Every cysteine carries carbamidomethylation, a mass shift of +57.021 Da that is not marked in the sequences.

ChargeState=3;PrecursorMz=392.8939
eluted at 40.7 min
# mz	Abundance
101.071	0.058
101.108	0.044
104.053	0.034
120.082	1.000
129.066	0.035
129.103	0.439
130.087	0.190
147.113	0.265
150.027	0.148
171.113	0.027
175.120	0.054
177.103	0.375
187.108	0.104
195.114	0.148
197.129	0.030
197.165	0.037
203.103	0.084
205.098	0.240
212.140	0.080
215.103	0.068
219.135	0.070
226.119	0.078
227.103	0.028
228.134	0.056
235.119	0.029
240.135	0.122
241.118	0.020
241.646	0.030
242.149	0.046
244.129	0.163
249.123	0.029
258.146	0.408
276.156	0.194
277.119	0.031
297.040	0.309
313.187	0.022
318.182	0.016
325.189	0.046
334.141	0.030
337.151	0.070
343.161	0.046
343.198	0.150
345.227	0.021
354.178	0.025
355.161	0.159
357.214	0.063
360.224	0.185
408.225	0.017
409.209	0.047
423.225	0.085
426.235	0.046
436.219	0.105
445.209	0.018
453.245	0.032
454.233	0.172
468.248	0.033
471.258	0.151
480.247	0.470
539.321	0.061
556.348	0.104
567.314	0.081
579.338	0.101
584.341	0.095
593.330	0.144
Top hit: KDVQILGFEK
Posterior probability: 99%
Other possibilities: none found
Mods: none
Elemental formula: C54H89N13O16
Theoretical neutral mass: 1175.6550 Da
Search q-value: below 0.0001
Measured neutral mass: 1175.660 Da
Residues the ladder does not order: K1-D2
Marked peaks: 120.082 is F immonium, 480.247 is y4, 129.103 is y1-H2O, 258.146 is y2-H2O, 177.103 is int(GF-CO), 147.113 is y1, 205.098 is int(GF), 276.156 is y2, 130.087 is y1-NH3, 454.233 is b4-NH3, 244.129 is b2, 471.258 is b4, 343.198 is b3, 593.330 is y5, 187.108 is int(DV-CO), 556.348 is a5, 584.341 is b5, 423.225 is y3, 567.314 is b5-NH3, 226.119 is b2-H2O, 215.103 is int(DV), 101.071 is Q immonium, 228.134 is int(VQ), 343.161 is int(DVQ), 325.189 is b3-H2O, 242.149 is int(QI), 101.108 is a1, 453.245 is b4-H2O, 277.119 is int(FE), 334.141 is int(GFE), 249.123 is int(FE-CO), 227.103 is b2-NH3, 171.113 is int(LG), 318.182 is int(LGF)

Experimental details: Conditions of this sample: material: cell pellet. The peptides result from digestion with trypsin. Instrument = Q Exactive.